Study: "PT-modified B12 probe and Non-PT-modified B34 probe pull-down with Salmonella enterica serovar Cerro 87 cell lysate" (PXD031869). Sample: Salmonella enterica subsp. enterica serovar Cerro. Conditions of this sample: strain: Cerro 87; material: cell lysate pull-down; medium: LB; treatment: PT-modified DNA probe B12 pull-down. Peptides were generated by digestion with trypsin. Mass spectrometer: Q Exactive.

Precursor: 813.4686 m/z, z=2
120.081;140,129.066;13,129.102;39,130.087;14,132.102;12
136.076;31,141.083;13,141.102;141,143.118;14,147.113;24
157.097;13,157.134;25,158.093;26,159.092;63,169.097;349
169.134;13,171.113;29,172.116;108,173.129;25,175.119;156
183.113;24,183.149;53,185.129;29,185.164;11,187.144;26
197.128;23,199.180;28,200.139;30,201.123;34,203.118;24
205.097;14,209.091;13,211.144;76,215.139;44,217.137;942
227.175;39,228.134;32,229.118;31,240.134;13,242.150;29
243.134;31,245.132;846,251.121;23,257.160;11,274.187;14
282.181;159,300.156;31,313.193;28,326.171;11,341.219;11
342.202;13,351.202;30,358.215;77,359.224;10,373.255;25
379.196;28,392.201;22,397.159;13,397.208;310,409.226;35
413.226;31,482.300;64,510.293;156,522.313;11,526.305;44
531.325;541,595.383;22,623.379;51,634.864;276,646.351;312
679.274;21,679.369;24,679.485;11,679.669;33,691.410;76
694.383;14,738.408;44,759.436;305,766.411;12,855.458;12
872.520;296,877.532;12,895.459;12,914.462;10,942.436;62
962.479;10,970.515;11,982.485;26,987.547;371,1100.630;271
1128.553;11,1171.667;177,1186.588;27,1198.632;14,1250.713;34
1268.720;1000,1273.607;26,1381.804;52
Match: MIIPALDLIDGTVVR, 99%
Mods: none
Molecular formula: C73H128N18O21S
Calculated mass: 1624.9222 Da
Precursor mass error: +0.3 ppm
Matched intensity: 83%
Bonds covered: 12 of 14
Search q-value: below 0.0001
Fragment assignments: 141.102 -> internal PA-CO; 157.134 -> internal AL-CO; 158.093 -> y1-NH3; 169.097 -> internal PA; 173.129 -> internal TV-CO; 175.119 -> y1; 183.113 -> internal TV-H2O; 183.149 -> internal IP-CO; 185.129 -> internal AL; 199.180 -> internal II-CO; 201.123 -> internal TV; 211.144 -> internal IP; 217.137 -> a2; 227.175 -> internal II; 229.118 -> internal LD; 245.132 -> b2; 257.160 -> y2-NH3; 274.187 -> y2; 282.181 -> internal IPA; 300.156 -> internal ALD; 342.202 -> internal LDL; 358.215 -> b3; 373.255 -> y3; 397.208 -> internal PALD; 510.293 -> internal PALDL; 526.305 -> b5; 531.325 -> y5; 623.379 -> internal PALDLI; 634.864 -> y12(2+); 646.351 -> y6; 691.410 -> y13(2+); 759.436 -> y7; 872.520 -> y8; 970.515 -> y9-NH3; 987.547 -> y9; 1100.630 -> y10; 1171.667 -> y11; 1250.713 -> y12-H2O; 1268.720 -> y12; 1381.804 -> y13